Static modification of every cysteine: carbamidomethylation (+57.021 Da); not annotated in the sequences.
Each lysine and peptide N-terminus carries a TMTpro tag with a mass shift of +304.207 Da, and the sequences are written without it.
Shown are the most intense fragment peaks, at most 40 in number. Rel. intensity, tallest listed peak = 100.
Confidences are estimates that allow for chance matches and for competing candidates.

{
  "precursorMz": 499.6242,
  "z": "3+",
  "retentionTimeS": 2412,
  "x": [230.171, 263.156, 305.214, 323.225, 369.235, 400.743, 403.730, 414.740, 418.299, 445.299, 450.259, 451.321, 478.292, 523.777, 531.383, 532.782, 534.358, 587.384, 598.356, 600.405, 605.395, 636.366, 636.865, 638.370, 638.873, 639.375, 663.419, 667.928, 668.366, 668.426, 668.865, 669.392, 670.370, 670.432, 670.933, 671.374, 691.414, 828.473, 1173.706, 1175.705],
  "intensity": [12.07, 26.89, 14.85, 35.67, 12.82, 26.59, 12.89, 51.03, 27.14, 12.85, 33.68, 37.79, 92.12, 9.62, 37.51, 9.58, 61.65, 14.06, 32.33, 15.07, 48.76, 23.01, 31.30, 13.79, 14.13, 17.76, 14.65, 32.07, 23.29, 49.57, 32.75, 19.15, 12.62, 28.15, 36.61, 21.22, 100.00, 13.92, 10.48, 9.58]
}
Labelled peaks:
| m/z | ion |
|---|---|
| 451.321 | y1 |
| 598.356 | y2 |
| 669.392 | y3 |
| 403.730 | y4^2 |
| 418.299 | b1 |
| 531.383 | b2 |
| 691.414 | b3 |
| 828.473 | b4 |
| 414.740 | b4^2 |
| 450.259 | b5^2 |
| 523.777 | b6^2 |
| 534.358 | y2-64 |
| 605.395 | y3-64 |
| 663.419 | a3 |
| 478.292 | p-64^3 |
| 305.214 | intact tag |
Ranked matches:
* LLCHAM[+15.9949]K (prob. 99%)
Calculated monoisotopic mass: 1495.8500 Da; Precursor mass error: +0.5 ppm; Share of listed intensity explained: 54%; Bond coverage: 6 of 6; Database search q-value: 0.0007; From protein: Neurobeachin (Nbea, Q9EPN1); Species: Mus musculus; Residues whose order the peaks leave open: none

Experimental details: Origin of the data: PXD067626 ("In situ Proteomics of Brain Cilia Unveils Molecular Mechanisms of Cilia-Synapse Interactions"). Source species: Mus musculus. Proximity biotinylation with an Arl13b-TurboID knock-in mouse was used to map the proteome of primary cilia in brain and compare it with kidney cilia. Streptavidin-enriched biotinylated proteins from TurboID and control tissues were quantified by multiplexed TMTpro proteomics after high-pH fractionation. The sample: extract: streptavidin-enriched biotinylated proteins; fraction: fraction 11. Proteolysis: trypsin. Fragmentation technique: HCD.